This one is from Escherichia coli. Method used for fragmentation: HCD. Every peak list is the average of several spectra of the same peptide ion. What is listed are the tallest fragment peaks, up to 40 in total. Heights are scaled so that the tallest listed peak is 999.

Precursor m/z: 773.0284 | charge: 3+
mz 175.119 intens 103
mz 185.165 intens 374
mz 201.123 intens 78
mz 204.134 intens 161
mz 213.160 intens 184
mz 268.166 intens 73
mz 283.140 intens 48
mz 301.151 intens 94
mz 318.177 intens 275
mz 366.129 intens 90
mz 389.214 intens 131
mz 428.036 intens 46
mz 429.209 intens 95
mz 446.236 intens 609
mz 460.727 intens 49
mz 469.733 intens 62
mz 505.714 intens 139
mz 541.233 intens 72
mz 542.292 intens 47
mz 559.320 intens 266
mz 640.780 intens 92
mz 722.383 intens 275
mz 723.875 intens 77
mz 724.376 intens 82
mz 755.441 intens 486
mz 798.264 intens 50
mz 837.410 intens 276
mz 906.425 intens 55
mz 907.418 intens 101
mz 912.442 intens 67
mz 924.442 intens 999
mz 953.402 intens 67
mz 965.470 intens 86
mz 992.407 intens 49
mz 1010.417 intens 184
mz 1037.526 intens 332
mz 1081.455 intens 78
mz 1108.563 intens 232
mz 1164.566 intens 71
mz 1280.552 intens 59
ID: VIGTATS[Phospho]ENGAQAISDYLGANGK
Confidence in the match: unlikely, 35%
Close rivals: VIGT[Phospho]ATSENGAQAISDYLGANGK - unlikely, 30%; VIGTAT[Phospho]SENGAQAISDYLGANGK - unlikely, 30%
The doubt is over which residue is modified.
Source protein: 3-oxoacyl-[acyl-carrier-protein] reductase FabG (fabG, P0AEK2); Taxon: Escherichia coli
Annotation for the leading candidate: 185.165 = a2+, 201.123 = internal IS, 204.134 = y2+, 213.160 = b2+, 301.151 = y3-NH3+, 318.177 = y3+, 366.129 = internal SDY, 389.214 = y4+, 429.209 = y5-NH3+, 446.236 = y5+, 542.292 = y6-NH3+, 559.320 = y6+, 722.383 = y7+, 837.410 = y8+, 906.425 = y9-H2O+, 907.418 = y9-NH3+, 912.442 = b10-H3PO4+, 924.442 = y9+, 953.402 = b9+, 992.407 = b10-H2O+, 1010.417 = b10+, 1037.526 = y10+, 1081.455 = b11+, 1108.563 = y11+, 1280.552 = b13+